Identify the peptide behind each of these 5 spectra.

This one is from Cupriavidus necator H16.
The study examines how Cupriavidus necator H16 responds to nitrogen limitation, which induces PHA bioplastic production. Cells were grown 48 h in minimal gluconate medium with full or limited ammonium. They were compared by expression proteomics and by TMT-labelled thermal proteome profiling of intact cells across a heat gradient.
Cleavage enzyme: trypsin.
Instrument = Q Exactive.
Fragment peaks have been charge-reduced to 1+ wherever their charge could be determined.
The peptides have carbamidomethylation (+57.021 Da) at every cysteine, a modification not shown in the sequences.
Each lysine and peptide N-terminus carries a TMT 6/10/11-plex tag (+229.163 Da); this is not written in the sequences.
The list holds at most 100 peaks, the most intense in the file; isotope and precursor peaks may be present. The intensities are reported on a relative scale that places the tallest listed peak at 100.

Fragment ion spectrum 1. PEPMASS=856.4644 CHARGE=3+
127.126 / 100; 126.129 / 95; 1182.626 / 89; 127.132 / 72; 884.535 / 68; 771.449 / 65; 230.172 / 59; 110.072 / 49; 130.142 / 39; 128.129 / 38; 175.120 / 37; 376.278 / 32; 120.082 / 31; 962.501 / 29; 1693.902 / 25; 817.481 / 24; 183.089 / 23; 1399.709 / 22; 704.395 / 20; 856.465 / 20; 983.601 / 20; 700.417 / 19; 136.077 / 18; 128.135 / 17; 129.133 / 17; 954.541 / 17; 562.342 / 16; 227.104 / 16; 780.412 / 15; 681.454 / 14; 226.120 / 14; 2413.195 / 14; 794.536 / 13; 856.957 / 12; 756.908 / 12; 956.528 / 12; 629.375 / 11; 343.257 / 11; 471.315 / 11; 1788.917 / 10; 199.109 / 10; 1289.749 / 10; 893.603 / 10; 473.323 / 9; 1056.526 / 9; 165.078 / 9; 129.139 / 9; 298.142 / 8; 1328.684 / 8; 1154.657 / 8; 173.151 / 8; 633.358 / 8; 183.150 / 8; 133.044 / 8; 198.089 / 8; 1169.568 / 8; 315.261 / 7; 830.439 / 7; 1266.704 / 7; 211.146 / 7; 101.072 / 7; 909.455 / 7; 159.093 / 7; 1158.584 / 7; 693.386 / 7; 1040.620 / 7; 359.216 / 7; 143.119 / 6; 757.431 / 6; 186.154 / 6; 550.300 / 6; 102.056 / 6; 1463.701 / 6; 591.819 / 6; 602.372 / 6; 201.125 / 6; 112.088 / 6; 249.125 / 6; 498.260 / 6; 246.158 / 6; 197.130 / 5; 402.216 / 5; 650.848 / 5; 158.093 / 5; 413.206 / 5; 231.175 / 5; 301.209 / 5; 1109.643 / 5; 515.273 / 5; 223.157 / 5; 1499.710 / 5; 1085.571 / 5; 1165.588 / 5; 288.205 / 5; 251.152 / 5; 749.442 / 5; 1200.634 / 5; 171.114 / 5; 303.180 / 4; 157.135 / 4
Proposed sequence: LIEDAIVGCAIPEAQQGLNVAR at M+1
Probability correct: 99%
Lower-ranked matches: -
Annotation: 101.07 is imm(Q); 102.06 is imm(E); 112.09 is imm(R-NH3); 126.13 is reporter ion; 127.13 is reporter ion; 127.13 is reporter ion; 128.13 is reporter ion; 128.14 is reporter ion; 129.13 is reporter ion; 129.14 is reporter ion; 130.14 is reporter ion; 133.04 is imm(C(cam)); 158.09 is y1-NH3; 175.12 is y1; 230.17 is whole tag; 231.18 is whole tag M+1; 246.16 is y2; 298.14 is int(PEA); 315.26 is a1; 343.26 is b1; 591.82 is y11²⁺; 629.38 is y6; 700.42 is b4; 757.43 is y7; 771.45 is b5; 884.54 is b6; 956.53 is y9; 983.60 is b7; 1040.62 is b8; 1085.57 is y10; 1165.59 is y11-NH3; 1182.63 is y11; 1200.63 is b9

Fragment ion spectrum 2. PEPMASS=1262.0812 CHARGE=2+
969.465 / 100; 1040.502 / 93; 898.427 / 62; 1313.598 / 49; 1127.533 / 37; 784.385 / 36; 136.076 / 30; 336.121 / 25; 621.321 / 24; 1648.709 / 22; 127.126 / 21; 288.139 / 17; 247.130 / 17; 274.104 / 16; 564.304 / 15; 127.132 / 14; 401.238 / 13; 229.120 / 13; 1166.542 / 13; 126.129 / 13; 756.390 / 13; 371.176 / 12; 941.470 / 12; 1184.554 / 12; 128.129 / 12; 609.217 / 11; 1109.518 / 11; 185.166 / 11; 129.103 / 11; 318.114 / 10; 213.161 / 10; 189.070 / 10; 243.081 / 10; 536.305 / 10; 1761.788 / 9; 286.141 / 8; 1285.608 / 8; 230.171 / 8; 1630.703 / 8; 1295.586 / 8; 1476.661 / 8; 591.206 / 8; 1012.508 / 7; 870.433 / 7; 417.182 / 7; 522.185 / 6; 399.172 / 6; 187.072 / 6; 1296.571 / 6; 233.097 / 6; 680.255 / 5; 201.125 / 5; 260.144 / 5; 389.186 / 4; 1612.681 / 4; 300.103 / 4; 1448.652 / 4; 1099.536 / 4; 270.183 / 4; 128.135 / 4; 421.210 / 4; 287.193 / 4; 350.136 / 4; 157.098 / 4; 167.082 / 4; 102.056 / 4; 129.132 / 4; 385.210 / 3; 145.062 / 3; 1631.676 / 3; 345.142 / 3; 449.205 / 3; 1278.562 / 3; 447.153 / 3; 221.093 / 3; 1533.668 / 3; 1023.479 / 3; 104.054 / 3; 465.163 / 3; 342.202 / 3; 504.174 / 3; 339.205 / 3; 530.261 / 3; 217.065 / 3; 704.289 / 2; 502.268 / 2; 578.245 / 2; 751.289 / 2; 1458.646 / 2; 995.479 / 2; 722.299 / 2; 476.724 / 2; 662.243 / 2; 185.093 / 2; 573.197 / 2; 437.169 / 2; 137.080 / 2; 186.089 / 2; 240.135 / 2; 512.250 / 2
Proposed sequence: GNYGYNAASGEYGDLVEMGVLD
Probability correct: 99%
Lower-ranked matches: -
Annotation: 102.06 is imm(E); 104.05 is imm(M); 126.13 is reporter ion; 127.13 is reporter ion; 127.13 is reporter ion; 128.13 is reporter ion; 128.14 is reporter ion; 129.10 is int(GV-CO); 129.13 is reporter ion; 136.08 is imm(Y); 137.08 is imm(Y) M+1; 145.06 is int(SG); 157.10 is int(GV); 185.17 is int(LV-CO); 186.09 is int(NA); 187.07 is int(GE); 189.07 is int(MG); 213.16 is int(LV); 221.09 is int(YG); 229.12 is y2-H2O; 230.17 is whole tag; 247.13 is y2; 270.18 is int(GVL); 274.10 is int(SGE); 286.14 is int(GDL); 287.19 is b1; 288.14 is int(MGV); 300.10 is int(EMG-H2O); 318.11 is int(EMG); 336.12 is int(YGD); 342.20 is int(LVE); 345.14 is int(ASGE); 350.14 is int(GEY); 385.21 is y4-H2O; 401.24 is b2; 417.18 is int(VEMG); 437.17 is int(SGEY); 449.21 is int(YGDL); 465.16 is int(EYGD); 536.31 is a3; 564.30 is b3; 621.32 is b4; 756.39 is a5; 784.39 is b5; 870.43 is a6; 898.43 is b6; 941.47 is a7; 969.47 is b7; 1012.51 is a8; 1023.48 is b8-NH3; 1040.50 is b8; 1099.54 is a9; 1109.52 is b9-H2O; 1127.53 is b9; 1166.54 is b10-H2O; 1184.55 is b10; 1285.61 is a11; 1295.59 is b11-H2O; 1296.57 is b11-NH3; 1313.60 is b11; 1458.65 is b12-H2O; 1476.66 is b12; 1630.70 is b14-H2O; 1631.68 is b14-NH3; 1648.71 is b14; 1761.79 is b15

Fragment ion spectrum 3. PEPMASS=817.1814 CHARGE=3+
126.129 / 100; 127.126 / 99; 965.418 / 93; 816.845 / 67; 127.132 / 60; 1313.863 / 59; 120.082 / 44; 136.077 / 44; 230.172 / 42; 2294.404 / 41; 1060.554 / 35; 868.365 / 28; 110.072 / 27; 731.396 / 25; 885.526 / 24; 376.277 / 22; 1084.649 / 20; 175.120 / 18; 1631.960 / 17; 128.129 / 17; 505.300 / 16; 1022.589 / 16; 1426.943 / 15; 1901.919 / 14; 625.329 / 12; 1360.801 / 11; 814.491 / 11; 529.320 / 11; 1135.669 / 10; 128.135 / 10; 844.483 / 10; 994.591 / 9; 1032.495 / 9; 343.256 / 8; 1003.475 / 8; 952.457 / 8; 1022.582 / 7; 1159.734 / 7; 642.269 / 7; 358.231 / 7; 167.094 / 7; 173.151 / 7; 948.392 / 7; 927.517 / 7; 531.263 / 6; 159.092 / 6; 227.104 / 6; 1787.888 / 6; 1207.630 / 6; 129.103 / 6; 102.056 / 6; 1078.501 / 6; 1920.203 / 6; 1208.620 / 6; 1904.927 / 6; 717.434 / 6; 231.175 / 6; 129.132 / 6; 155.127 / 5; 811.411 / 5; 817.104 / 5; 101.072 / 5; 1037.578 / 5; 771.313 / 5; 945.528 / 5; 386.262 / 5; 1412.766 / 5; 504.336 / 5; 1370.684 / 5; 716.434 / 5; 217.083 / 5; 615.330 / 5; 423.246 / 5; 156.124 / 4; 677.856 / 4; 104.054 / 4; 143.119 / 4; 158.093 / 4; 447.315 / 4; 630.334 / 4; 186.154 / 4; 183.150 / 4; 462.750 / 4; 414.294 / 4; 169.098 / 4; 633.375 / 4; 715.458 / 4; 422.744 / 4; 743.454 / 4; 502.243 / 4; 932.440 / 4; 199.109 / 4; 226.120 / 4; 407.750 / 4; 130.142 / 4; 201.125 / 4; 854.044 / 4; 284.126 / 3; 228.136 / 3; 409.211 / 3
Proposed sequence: LADTIAAHLPIKLEQK at M+1
Probability correct: 99%
Lower-ranked matches: -
Annotation: 101.07 is imm(Q); 102.06 is imm(E); 110.07 is imm(H); 126.13 is reporter ion; 127.13 is reporter ion; 127.13 is reporter ion; 128.13 is reporter ion; 128.14 is reporter ion; 129.13 is reporter ion; 130.14 is reporter ion; 230.17 is whole tag; 231.18 is whole tag M+1; 343.26 is b1; 376.28 is y1; 414.29 is b2; 504.34 is y2; 529.32 is b3; 633.38 is y3; 715.46 is a5; 743.45 is b5; 814.49 is b6; 816.85 is precursor³⁺; 885.53 is b7; 994.59 is a8; 1022.58 is b8; 1135.67 is b9; 1313.86 is y7; 1426.94 is y8; 1920.20 is y13

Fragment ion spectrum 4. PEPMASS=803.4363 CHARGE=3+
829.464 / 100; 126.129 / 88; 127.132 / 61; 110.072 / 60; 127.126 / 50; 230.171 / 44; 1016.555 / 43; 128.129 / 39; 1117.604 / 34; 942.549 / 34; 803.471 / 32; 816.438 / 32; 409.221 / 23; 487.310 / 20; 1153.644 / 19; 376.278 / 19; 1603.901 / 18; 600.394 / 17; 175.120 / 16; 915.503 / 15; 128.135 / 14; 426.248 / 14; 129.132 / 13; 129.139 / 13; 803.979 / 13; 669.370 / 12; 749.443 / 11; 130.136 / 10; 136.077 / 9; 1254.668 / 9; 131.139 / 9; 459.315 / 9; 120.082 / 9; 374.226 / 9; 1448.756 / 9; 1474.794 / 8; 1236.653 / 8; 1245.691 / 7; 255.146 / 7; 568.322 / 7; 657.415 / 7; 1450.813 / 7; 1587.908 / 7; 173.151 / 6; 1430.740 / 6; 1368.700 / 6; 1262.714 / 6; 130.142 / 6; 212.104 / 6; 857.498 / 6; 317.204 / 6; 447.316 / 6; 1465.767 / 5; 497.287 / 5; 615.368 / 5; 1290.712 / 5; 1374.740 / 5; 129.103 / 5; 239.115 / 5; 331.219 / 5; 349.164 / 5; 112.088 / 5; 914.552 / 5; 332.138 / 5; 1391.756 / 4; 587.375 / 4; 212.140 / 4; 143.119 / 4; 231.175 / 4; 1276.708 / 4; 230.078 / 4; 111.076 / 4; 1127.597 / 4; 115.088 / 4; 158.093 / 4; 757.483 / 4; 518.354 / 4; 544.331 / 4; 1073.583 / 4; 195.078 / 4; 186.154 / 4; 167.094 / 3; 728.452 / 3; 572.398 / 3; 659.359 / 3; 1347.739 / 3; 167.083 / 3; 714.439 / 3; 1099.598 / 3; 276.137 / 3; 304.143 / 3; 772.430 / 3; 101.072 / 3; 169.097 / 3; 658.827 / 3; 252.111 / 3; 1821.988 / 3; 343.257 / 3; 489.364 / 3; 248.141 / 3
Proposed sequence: SGLIGGDLPNHTTVFTAAPGPR at M+1
Probability correct: 99%
Lower-ranked matches: -
Annotation: 110.07 is imm(H); 111.08 is imm(H) M+1; 112.09 is imm(R-NH3); 120.08 is imm(F); 126.13 is reporter ion; 127.13 is reporter ion; 127.13 is reporter ion; 128.13 is reporter ion; 128.14 is reporter ion; 129.13 is reporter ion; 129.14 is reporter ion; 130.14 is reporter ion; 130.14 is reporter ion; 131.14 is reporter ion; 158.09 is y1-NH3; 169.10 is int(AP); 175.12 is y1; 212.10 is int(PN); 230.08 is int(GGD); 230.17 is whole tag; 231.18 is whole tag M+1; 239.12 is int(HT); 252.11 is int(NH); 255.15 is y2-NH3; 317.20 is b1; 349.16 is int(PNH); 374.23 is b2; 409.22 is y4-NH3; 426.25 is y4; 459.32 is a3; 487.31 is b3; 497.29 is y5; 568.32 is y6; 572.40 is a4; 600.39 is b4; 657.42 is b5; 669.37 is y7; 714.44 is b6; 816.44 is y8; 829.46 is b7; 914.55 is a8; 915.50 is y9; 942.55 is b8; 1016.56 is y10; 1099.60 is y11-H2O; 1117.60 is y11; 1153.64 is b10; 1236.65 is y12-H2O; 1254.67 is y12; 1262.71 is a11; 1290.71 is b11; 1368.70 is y13; 1374.74 is b12-NH3; 1391.76 is b12; 1465.77 is y14; 1474.79 is b13-H2O; 1821.99 is b16-H2O

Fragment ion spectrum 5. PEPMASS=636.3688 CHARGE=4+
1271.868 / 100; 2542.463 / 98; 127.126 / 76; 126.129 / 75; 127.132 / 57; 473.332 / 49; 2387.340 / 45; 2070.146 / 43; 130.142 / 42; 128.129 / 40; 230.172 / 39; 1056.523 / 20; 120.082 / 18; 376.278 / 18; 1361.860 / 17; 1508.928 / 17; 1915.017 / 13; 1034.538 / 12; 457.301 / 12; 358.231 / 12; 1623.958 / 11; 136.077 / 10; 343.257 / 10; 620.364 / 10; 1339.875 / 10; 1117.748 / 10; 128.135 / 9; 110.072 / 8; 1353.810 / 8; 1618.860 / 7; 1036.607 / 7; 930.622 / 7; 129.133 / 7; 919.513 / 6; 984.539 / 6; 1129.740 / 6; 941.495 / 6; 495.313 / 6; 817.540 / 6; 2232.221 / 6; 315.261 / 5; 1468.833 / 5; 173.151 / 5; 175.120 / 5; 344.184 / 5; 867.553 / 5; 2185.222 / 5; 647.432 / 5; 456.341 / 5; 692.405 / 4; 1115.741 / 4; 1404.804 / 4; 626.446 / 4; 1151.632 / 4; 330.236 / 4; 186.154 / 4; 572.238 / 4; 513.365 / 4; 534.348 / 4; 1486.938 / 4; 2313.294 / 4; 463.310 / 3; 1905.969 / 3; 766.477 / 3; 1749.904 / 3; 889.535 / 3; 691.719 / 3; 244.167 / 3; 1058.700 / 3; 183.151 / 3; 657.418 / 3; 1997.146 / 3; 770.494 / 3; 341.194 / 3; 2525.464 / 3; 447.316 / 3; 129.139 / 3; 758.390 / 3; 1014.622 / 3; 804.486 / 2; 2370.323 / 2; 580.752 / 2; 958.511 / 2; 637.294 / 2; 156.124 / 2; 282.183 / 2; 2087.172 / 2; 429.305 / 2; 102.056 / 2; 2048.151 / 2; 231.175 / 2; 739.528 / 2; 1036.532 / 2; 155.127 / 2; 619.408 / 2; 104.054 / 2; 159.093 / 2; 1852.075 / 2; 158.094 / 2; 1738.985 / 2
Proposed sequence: QVYALDDFPLAIKDPK with a sodium ion in place of a proton (+21.982 Da); the site is not settled
Probability correct: 90%
Lower-ranked matches: -
Annotation: 120.08 is imm(F); 126.13 is reporter ion; 127.13 is reporter ion; 127.13 is reporter ion; 128.13 is reporter ion; 128.14 is reporter ion; 129.13 is reporter ion; 129.14 is reporter ion; 130.14 is reporter ion; 136.08 is imm(Y); 230.17 is whole tag; 231.18 is whole tag M+1; 282.18 is int(PLA); 330.24 is a1; 358.23 is b1; 376.28 is y1; 429.31 is a2; 457.30 is b2; 473.33 is y2; 620.36 is b3; 657.42 is int(AIKD); 804.49 is b5; 867.55 is int(PLAIKD); 919.51 is b6; 1056.52 is b7; 1058.70 is y5; 1129.74 is y6; 1339.88 is y8; 1486.94 is y9; 1623.96 is y10; 1738.99 is y11; 1852.08 is y12; 2070.15 is b14; 2185.22 is y15; 2542.46 is precursor